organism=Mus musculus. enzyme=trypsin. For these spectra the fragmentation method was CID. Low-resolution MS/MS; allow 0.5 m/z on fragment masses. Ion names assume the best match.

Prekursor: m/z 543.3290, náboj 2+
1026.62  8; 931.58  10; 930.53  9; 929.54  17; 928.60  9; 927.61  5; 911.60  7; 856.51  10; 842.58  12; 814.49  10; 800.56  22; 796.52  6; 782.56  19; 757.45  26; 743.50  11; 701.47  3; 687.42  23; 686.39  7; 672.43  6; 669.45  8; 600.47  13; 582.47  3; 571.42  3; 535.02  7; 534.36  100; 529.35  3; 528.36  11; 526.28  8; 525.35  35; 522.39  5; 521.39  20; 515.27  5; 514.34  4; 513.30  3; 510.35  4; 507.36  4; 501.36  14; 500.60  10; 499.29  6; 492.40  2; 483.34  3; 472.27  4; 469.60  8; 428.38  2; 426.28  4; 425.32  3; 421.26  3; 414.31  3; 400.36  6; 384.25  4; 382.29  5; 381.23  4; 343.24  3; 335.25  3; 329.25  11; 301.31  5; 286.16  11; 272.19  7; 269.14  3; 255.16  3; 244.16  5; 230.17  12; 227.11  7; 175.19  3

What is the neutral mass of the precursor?
In daltons, 1084.643, from (m/z − 1.00728) × 2.

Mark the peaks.
175.19 (y1 +R); 272.19 (y2 +P); 686.39 (y6); 743.50 (y7 +G); 343.24 (b1 +(tmt)-L); 400.36 (b2 +G); 600.47 (b4 +AE); 701.47 (b5 +T); 814.49 (b6 +L); 911.60 (b7 +P); 255.16 (y2-NH3); 669.45 (y6-NH3); 382.29 (b2-H2O); 582.47 (b4-H2O); 796.52 (b6-H2O); 534.36 (prec-H2O++)

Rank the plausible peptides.
(tmt)-LGAETLPR [high]